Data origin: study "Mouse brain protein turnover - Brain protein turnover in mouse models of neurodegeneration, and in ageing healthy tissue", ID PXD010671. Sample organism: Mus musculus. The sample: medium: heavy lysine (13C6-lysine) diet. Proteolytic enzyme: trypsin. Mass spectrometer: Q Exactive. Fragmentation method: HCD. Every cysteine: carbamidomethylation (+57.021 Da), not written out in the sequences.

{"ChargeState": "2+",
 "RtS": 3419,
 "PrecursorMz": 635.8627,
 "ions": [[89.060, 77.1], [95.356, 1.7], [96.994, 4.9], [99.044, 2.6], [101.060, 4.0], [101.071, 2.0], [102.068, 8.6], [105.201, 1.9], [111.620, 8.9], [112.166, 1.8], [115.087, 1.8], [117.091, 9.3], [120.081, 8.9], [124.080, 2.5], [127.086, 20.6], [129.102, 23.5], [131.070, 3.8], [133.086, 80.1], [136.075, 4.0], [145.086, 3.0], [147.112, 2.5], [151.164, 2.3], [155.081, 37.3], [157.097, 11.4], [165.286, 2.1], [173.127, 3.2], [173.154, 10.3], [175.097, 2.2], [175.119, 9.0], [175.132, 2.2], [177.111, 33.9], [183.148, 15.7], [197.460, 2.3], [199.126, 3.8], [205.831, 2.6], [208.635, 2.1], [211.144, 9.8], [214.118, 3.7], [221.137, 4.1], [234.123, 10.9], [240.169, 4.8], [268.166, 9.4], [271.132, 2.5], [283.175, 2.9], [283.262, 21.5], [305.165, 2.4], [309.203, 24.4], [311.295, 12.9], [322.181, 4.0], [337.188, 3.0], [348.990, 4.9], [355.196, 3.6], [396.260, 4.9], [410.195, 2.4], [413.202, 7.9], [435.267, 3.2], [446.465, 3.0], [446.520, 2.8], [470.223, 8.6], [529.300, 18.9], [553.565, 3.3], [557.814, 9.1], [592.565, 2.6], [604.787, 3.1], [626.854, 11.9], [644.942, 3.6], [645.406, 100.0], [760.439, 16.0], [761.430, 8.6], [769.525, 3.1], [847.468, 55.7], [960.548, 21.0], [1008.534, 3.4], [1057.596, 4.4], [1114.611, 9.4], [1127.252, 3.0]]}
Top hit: GVGPLSDPILFR
P(correct): 0.99
PTMs: none
Elemental formula: C59H95N15O16
Precursor mass error: +2.1 ppm
Intensity explained: 39%
Backbone bonds with an ion: 9 of 11
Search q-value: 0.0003
Order not fixed by the main ion series: G1-V2, P8-I9
Ions assigned: 120.081 [imm(F)], 129.102 [a2], 157.097 [b2], 175.119 [y1], 214.118 [b3], 268.166 [int. GPL], 305.165 [y2-NH3], 322.181 [y2], 355.196 [int. GPLS], 413.202 [int. PLSD], 435.267 [y3], 529.300 [y9 2+], 557.814 [y10 2+], 626.854 [precursor-H2O 2+], 645.406 [y5], 760.439 [y6], 847.468 [y7], 960.548 [y8], 1057.596 [y9], 1114.611 [y10]